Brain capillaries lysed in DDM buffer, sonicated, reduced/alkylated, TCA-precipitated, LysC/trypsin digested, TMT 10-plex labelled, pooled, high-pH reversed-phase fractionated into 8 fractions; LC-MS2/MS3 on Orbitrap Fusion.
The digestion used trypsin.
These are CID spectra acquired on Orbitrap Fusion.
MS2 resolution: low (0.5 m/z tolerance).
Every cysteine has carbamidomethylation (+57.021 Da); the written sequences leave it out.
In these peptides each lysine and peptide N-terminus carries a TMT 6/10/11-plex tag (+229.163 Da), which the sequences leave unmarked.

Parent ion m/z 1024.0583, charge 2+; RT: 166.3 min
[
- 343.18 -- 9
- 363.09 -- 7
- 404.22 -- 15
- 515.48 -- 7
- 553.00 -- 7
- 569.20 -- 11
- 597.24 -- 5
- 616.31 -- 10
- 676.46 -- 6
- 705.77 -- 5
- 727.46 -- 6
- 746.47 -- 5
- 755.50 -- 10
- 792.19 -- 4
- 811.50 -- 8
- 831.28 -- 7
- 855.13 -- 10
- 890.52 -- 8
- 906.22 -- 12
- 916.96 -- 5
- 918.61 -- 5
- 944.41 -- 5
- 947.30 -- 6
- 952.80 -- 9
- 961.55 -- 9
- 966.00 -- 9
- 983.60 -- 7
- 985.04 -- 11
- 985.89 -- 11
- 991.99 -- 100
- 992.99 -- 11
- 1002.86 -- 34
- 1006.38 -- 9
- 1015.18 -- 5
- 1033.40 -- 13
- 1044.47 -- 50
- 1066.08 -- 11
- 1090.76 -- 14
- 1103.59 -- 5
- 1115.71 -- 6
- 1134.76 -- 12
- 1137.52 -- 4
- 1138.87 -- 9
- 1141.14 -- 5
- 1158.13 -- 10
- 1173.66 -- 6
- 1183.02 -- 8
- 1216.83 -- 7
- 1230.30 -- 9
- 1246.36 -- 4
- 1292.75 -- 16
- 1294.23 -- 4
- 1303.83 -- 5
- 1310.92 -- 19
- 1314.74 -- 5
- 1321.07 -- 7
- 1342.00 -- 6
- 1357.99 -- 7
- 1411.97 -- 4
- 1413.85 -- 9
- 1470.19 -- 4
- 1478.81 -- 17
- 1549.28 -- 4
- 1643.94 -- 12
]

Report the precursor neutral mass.
Using (m/z − 1.00728) × 2, the mass is 2046.102 Da.

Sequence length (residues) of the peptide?
16 residues in total.

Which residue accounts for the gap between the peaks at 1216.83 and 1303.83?
For a gap of 87.00, the match is serine (S), with residue mass 87.03.

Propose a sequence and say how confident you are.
{"LLLWGYQLSQPDAASR": "99%"}

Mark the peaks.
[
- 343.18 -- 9 b1
- 363.09 -- 7 ?
- 404.22 -- 15 y4
- 515.48 -- 7 ?
- 553.00 -- 7 ?
- 569.20 -- 11 b3
- 597.24 -- 5 ?
- 616.31 -- 10 y6
- 676.46 -- 6 ?
- 705.77 -- 5 ?
- 727.46 -- 6 ?
- 746.47 -- 5 ?
- 755.50 -- 10 b4
- 792.19 -- 4 ?
- 811.50 -- 8 ?
- 831.28 -- 7 y8
- 855.13 -- 10 ?
- 890.52 -- 8 ?
- 906.22 -- 12 ?
- 916.96 -- 5 ?
- 918.61 -- 5 ?
- 944.41 -- 5 y9
- 947.30 -- 6 ?
- 952.80 -- 9 ?
- 961.55 -- 9 ?
- 966.00 -- 9 ?
- 983.60 -- 7 ?
- 985.04 -- 11 ?
- 985.89 -- 11 ?
- 991.99 -- 100 ?
- 992.99 -- 11 ?
- 1002.86 -- 34 ?
- 1006.38 -- 9 ?
- 1015.18 -- 5 precursor-H2O 2+
- 1033.40 -- 13 ?
- 1044.47 -- 50 ?
- 1066.08 -- 11 ?
- 1090.76 -- 14 ?
- 1103.59 -- 5 b7
- 1115.71 -- 6 ?
- 1134.76 -- 12 ?
- 1137.52 -- 4 ?
- 1138.87 -- 9 ?
- 1141.14 -- 5 ?
- 1158.13 -- 10 ?
- 1173.66 -- 6 ?
- 1183.02 -- 8 ?
- 1216.83 -- 7 b8
- 1230.30 -- 9 ?
- 1246.36 -- 4 ?
- 1292.75 -- 16 y12
- 1294.23 -- 4 ?
- 1303.83 -- 5 b9
- 1310.92 -- 19 ?
- 1314.74 -- 5 ?
- 1321.07 -- 7 ?
- 1342.00 -- 6 ?
- 1357.99 -- 7 ?
- 1411.97 -- 4 ?
- 1413.85 -- 9 b10-H2O
- 1470.19 -- 4 ?
- 1478.81 -- 17 y13
- 1549.28 -- 4 ?
- 1643.94 -- 12 b12
]

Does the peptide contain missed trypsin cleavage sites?
Zero.

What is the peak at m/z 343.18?
That's b1 at m/z 343.18, in other words the first residue (L), charge 1+.

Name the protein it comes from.
Zinc finger and SCAN domain-containing protein 18 (ZSCAN18, Q8TBC5), residues 245 to 260.

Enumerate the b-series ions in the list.
b1, b3, b4, b7, b8, b9 and b12.